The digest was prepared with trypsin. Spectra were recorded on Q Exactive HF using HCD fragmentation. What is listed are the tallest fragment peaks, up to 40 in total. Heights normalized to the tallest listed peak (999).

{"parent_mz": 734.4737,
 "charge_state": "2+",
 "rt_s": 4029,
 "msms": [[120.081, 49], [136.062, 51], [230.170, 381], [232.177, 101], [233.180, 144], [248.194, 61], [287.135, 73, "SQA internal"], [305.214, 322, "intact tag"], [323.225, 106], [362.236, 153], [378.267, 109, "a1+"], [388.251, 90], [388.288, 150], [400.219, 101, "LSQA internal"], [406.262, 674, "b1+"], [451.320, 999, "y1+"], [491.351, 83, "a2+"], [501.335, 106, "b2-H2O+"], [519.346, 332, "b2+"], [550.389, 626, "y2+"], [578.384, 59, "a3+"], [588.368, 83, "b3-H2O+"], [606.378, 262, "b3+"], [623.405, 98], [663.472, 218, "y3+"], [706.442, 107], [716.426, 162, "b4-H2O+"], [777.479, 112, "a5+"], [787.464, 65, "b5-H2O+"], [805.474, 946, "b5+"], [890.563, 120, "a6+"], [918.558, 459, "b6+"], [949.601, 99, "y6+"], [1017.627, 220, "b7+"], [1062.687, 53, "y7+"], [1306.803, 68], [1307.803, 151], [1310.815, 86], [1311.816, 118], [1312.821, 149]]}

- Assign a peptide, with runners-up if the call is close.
  [TMTpro]-TLSQAIVK[TMTpro], confident, 99%

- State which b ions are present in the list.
  b1, b2, b3, b5, b6 and b7.